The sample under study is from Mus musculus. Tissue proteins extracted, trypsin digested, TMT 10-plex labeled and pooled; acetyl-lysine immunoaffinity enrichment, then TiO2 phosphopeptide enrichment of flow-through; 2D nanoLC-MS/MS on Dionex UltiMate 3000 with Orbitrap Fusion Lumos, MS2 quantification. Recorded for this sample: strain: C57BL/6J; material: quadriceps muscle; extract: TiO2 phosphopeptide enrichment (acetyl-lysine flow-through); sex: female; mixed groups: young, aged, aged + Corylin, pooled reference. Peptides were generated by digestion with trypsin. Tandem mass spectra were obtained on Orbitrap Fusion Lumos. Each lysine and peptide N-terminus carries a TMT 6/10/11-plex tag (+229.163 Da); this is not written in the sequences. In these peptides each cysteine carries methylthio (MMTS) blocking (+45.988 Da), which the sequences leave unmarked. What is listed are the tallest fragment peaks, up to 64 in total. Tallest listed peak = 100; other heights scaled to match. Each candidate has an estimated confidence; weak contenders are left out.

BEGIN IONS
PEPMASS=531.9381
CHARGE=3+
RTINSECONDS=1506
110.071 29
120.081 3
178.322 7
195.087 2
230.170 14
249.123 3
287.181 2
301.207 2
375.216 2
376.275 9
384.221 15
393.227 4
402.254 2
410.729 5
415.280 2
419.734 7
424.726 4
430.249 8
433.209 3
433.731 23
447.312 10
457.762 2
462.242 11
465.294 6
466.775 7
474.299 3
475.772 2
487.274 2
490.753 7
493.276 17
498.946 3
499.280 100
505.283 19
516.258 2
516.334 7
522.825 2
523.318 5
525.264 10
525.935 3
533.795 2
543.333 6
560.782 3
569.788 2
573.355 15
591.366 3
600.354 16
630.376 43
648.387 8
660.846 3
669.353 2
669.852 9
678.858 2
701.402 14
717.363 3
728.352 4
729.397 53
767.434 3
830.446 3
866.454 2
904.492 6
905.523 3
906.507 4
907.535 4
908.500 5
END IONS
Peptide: AELGEHGGS[Phospho]AK, probability 99%
Mods: phosphorylation on S9
Calculated monoisotopic mass: 1592.7965 Da
Precursor error: -2.5 ppm
Bonds covered: 10 of 10
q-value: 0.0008
Specificity: one end was not made by the enzyme
Residues the ladder does not order: none
Ions assigned: 110.071 -> imm H, 195.087 -> internal HG, 230.170 -> intact tag, 287.181 -> y4-H3PO4²⁺, 301.207 -> b1, 376.275 -> y1, 384.221 -> y6-H3PO4²⁺, 402.254 -> a2, 424.726 -> b6-H2O²⁺, 430.249 -> b2, 433.209 -> y6²⁺, 433.731 -> b6²⁺, 447.312 -> y2, 462.242 -> b7²⁺, 490.753 -> b8²⁺, 499.280 -> precursor-H3PO4³⁺, 516.334 -> y3-H3PO4, 525.264 -> b9-H3PO4²⁺, 525.935 -> precursor-H2O³⁺, 533.795 -> y9-H3PO4²⁺, 543.333 -> b3, 560.782 -> b10-H3PO4²⁺, 573.355 -> y4-H3PO4, 600.354 -> b4, 630.376 -> y5-H3PO4, 701.402 -> a5, 728.352 -> y5, 729.397 -> b5, 767.434 -> y6-H3PO4, 866.454 -> b6